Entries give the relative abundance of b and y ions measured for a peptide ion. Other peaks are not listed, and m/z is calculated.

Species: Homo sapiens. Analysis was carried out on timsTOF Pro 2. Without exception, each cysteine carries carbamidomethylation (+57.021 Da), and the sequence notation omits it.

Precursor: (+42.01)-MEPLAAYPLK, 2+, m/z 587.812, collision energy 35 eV
mz:260.20 | height:61 | ion:y2
mz:357.25 | height:63 | ion:y3
mz:400.15 | height:54 | ion:b3
mz:513.24 | height:50 | ion:b4
mz:520.31 | height:63 | ion:y4
mz:584.27 | height:28 | ion:b5
mz:591.35 | height:69 | ion:y5
mz:655.31 | height:54 | ion:b6
mz:662.39 | height:57 | ion:y6
mz:775.47 | height:100 | ion:y7
mz:872.52 | height:74 | ion:y8

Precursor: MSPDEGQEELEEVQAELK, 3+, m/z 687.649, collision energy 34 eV
mz:460.28 | height:80 | ion:y4
mz:529.79 | height:62 | ion:y9++
mz:588.34 | height:22 | ion:y5
mz:687.40 | height:27 | ion:y6
mz:745.28 | height:27 | ion:b7
mz:816.45 | height:100 | ion:y7
mz:874.32 | height:52 | ion:b8
mz:921.93 | height:100 | ion:y16++
mz:945.49 | height:31 | ion:y8
mz:1003.37 | height:33 | ion:b9
mz:1058.57 | height:6 | ion:y9
mz:1116.45 | height:63 | ion:b10
mz:1374.54 | height:36 | ion:b12

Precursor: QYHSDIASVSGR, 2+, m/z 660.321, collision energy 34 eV
mz:576.31 | height:76 | ion:y6
mz:689.39 | height:47 | ion:y7
mz:804.42 | height:75 | ion:y8
mz:891.45 | height:100 | ion:y9
mz:1028.51 | height:12 | ion:y10
mz:1088.50 | height:60 | ion:b10

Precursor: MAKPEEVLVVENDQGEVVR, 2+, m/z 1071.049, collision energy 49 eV
mz:274.19 | height:100 | ion:y2
mz:331.18 | height:44 | ion:b3
mz:502.30 | height:41 | ion:y4
mz:557.28 | height:36 | ion:b5
mz:559.32 | height:36 | ion:y5
mz:686.32 | height:15 | ion:b6
mz:687.38 | height:38 | ion:y6
mz:785.39 | height:47 | ion:b7
mz:802.41 | height:21 | ion:y7
mz:898.47 | height:44 | ion:b8
mz:916.45 | height:39 | ion:y8
mz:997.54 | height:45 | ion:b9
mz:1045.49 | height:47 | ion:y9
mz:1096.61 | height:35 | ion:b10
mz:1144.56 | height:46 | ion:y10
mz:1243.63 | height:38 | ion:y11
mz:1356.71 | height:27 | ion:y12

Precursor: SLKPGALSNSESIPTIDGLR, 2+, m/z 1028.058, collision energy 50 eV
mz:329.22 | height:65 | ion:b3
mz:345.22 | height:57 | ion:y3
mz:426.27 | height:81 | ion:b4
mz:554.33 | height:100 | ion:b6
mz:573.34 | height:35 | ion:y5
mz:667.41 | height:56 | ion:b7
mz:674.38 | height:51 | ion:y6
mz:771.44 | height:67 | ion:y7
mz:884.52 | height:30 | ion:y8
mz:971.55 | height:78 | ion:y9
mz:1084.56 | height:66 | ion:b11
mz:1171.60 | height:70 | ion:b12
mz:1284.68 | height:55 | ion:b13
mz:1301.67 | height:38 | ion:y12
mz:1388.70 | height:30 | ion:y13
mz:1501.79 | height:27 | ion:y14